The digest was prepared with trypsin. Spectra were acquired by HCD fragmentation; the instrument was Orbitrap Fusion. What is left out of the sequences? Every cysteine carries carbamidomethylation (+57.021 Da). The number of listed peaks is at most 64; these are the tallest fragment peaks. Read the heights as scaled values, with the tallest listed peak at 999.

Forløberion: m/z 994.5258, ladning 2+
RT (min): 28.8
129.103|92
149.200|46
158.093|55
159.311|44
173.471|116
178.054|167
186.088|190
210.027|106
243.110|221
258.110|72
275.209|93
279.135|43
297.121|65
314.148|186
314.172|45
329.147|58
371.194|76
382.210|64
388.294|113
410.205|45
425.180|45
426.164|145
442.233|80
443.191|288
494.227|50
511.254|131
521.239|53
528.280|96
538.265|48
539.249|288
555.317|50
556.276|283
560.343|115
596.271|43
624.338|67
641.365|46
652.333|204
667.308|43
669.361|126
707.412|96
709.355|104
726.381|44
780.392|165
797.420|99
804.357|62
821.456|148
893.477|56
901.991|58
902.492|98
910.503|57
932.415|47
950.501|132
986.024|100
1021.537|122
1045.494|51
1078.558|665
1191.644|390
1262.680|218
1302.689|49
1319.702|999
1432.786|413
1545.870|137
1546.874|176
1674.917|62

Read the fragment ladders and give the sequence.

In neutral form, the 2+ precursor at m/z 994.5258 has a mass of 1987.037 Da.

y ions read from the C-terminal end; the starting point is water plus a proton (19.018):
y2 275.209: +256.191 = possibly K + K
y3 388.294: +113.085 = L/I
y5 560.343: +172.049 = a gap that fits D + G (order open)
y6 707.412: +147.069 = F
y7 821.456: +114.044 = N
y8 950.501: +129.045 = E
y9 1021.537: +71.036 = A
y10 1078.558: +57.021 = G
y11 1191.644: +113.086 = L/I
y12 1262.680: +71.036 = A
y13 1319.702: +57.022 = G
y14 1432.786: +113.084 = L/I
y15 1545.870: +113.084 = L/I
y16 1674.917: +129.047 = E
Delta mass, final y ion to intact peptide (MH+): 313.13 = a stretch that the mass alone does not identify

b ions, from the N-terminus, starting at a proton (1.007):
b2 186.088: +185.081 = a gap that fits A + N, or G + Q (order open)
b3 243.110: +57.022 = G
b4 314.148: +71.038 = A
b5 443.191: +129.043 = E
b6 556.276: +113.085 = L/I
b7 669.361: +113.085 = L/I
b8 726.381: +57.020 = G
b9 797.420: +71.039 = A
b10 910.503: +113.083 = L/I

From these steps alone: [185.081 Da]GAELLGALGAENF[172.049 Da]L[256.191 Da]. I and L are not distinguished.

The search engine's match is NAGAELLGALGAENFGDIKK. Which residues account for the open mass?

The gap of 185.081 is NA, calculated 185.080.
The gap of 172.049 is GD, calculated 172.048.
The gap of 256.191 is KK, calculated 256.190.
The peptide's calculated mass is 1987.037 Da.

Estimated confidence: 99%
Marked peaks: 129.103: y1-H2O; 158.093: a2; 186.088: b2; 243.110: b3; 258.110: internal GAE; 275.209: y2; 297.121: b4-NH3; 314.148: b4; 314.172: internal AEL; 329.147: internal AGAE; 371.194: internal GAEL; 388.294: y3; 425.180: b5-H2O; 426.164: b5-NH3; 443.191: b5; 528.280: a6; 538.265: b6-H2O; 539.249: b6-NH3; 556.276: b6; 560.343: y5; 641.365: a7; 652.333: b7-NH3; 669.361: b7; 707.412: y6; 709.355: b8-NH3; 726.381: b8; 780.392: b9-NH3; 797.420: b9; 821.456: y7; 893.477: b10-NH3; 901.991: y18²⁺; 902.492: y18²⁺ isotope; 910.503: b10; 950.501: y8; 986.024: precursor-NH3²⁺; 1021.537: y9; 1078.558: y10; 1191.644: y11; 1262.680: y12; 1319.702: y13; 1432.786: y14; 1545.870: y15; 1546.874: y15 isotope; 1674.917: y16